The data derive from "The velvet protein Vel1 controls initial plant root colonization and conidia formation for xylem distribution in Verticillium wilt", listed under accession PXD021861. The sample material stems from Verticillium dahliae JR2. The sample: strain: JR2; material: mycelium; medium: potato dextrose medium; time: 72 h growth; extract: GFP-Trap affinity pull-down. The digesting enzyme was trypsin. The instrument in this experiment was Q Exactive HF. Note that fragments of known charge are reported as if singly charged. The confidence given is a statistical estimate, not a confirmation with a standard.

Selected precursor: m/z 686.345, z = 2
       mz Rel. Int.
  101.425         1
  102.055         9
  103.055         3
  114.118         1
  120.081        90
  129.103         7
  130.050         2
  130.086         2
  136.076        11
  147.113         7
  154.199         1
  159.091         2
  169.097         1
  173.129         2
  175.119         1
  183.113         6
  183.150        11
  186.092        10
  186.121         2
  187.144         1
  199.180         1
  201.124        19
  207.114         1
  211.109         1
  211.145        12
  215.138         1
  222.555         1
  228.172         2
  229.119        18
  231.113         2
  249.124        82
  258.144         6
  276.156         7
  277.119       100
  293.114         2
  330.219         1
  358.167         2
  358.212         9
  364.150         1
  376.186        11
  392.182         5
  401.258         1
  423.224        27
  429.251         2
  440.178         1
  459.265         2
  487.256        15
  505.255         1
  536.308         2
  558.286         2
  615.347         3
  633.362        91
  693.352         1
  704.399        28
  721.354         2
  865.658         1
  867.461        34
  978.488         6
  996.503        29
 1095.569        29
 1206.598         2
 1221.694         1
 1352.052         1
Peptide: FEVEYAPLFEK
Match probability: 99%
Modifications: none | Molecular formula: C67H94N12O19 | Matched intensity: 92% | Observed mass: 1370.675 Da | Order not shown by the fragments: F1-E2
Fragment matches: y1 at 147.113; y2 at 276.156; y3 at 423.224; y4 at 536.308; y5 at 633.362; y6 at 704.399; y7 at 867.461; y8 at 996.503; y9 at 1095.569; b2 at 277.119; b3 at 376.186; y1-H2O at 129.103; y1-NH3 at 130.086; y2-H2O at 258.144; y5-H2O at 615.347; y8-H2O at 978.488; y10-H2O at 1206.598; a2 at 249.124; int AP at 169.097; int PL-CO at 183.150; int EV-CO at 201.124; int EV-H2O at 211.109; int PL at 211.145; int EV at 229.119; int EY at 293.114; int PLF at 358.212; int EYA at 364.150; int VEY at 392.182; int APLF at 429.251; int PLFE at 487.256; imm E at 102.055; imm F at 120.081; imm Y at 136.076